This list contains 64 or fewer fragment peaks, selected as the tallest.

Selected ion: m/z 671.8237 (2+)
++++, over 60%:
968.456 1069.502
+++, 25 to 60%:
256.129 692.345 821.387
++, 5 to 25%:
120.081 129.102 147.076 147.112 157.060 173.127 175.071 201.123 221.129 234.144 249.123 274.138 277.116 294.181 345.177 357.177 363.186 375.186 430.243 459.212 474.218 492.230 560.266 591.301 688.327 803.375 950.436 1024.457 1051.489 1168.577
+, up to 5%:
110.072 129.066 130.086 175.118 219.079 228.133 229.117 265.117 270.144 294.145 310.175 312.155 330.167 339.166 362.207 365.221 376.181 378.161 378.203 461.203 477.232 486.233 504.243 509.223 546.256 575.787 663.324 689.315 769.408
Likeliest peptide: SSVTFETVEESK
Probability correct: 0.99
Chemical formula: C57H91N13O24; Backbone bonds with an ion: 10 of 11; Protein match: Exportin-5 (XPO5, Q9HAV4); Protein positions: 579-590; Order not shown by the fragments: none
Peak annotations: {"120.08": "imm(F)", "129.10": "y1-H2O", "130.09": "y1-NH3", "147.08": "a2", "147.11": "y1", "157.06": "b2-H2O", "173.13": "int VT-CO", "175.07": "b2", "201.12": "int VT", "221.13": "int TF-CO", "229.12": "int VE", "234.14": "y2", "249.12": "int TF", "256.13": "b3-H2O", "274.14": "b3", "277.12": "int FE", "312.16": "int ETV-H2O", "330.17": "int ETV", "345.18": "y3-H2O", "357.18": "b4-H2O", "363.19": "y3", "375.19": "b4", "474.22": "y4-H2O", "477.23": "int VTFE", "492.23": "y4", "504.24": "b5-H2O", "575.79": "y10-H2O 2+", "591.30": "y5", "692.35": "y6", "803.38": "y7-H2O", "821.39": "y7", "950.44": "y8-H2O", "968.46": "y8", "1051.49": "y9-H2O", "1069.50": "y9", "1168.58": "y10"}

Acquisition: The material is from Homo sapiens. Fragmentation mode: HCD.